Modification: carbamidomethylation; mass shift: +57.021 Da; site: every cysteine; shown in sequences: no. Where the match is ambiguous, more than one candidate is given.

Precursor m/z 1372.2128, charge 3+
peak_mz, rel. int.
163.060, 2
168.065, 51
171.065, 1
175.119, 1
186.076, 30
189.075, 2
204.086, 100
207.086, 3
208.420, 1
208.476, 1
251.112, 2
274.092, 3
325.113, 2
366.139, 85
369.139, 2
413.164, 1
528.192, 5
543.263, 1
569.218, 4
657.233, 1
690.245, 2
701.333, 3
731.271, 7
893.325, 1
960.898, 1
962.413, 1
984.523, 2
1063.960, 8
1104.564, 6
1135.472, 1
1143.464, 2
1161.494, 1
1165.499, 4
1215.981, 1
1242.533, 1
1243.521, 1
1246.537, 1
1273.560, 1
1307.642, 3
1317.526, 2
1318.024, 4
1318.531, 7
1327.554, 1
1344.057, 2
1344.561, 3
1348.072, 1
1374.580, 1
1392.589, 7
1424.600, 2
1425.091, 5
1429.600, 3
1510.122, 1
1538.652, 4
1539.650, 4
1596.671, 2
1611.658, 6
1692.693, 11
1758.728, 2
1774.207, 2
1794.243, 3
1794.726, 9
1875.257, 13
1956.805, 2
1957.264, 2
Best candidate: not identified
Neutral mass: 4113.617 Da

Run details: Digestion enzyme: trypsin. Fragmentation technique: HCD.